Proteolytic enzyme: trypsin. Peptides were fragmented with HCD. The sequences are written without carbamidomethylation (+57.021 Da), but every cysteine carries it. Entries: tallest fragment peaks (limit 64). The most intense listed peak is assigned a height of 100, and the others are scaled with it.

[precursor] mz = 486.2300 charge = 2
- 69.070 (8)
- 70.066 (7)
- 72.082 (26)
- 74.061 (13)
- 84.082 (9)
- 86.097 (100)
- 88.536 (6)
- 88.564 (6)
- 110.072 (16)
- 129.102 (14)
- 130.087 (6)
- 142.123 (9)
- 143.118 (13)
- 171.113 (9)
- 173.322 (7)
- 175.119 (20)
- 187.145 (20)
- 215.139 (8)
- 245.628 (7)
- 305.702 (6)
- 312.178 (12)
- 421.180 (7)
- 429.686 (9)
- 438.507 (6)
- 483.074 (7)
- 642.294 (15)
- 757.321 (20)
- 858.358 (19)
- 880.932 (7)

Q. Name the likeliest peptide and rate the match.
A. ITDNSEHR, confident

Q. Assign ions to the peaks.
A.
| m/z | ion |
|---|---|
| 74.061 | imm. T |
| 86.097 | imm. L/I |
| 110.072 | imm. H |
| 175.119 | y1 |
| 187.145 | a2 |
| 215.139 | b2 |
| 312.178 | y2 |
| 421.180 | y7-NH3²⁺ |
| 429.686 | y7²⁺ |
| 642.294 | y5 |
| 757.321 | y6 |
| 858.358 | y7 |

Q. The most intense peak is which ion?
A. You are looking at imm. L/I at m/z 86.097, which corresponds to the immonium ion of leucine or isoleucine.

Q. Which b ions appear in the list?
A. b2.

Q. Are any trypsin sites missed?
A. The peptide contains none.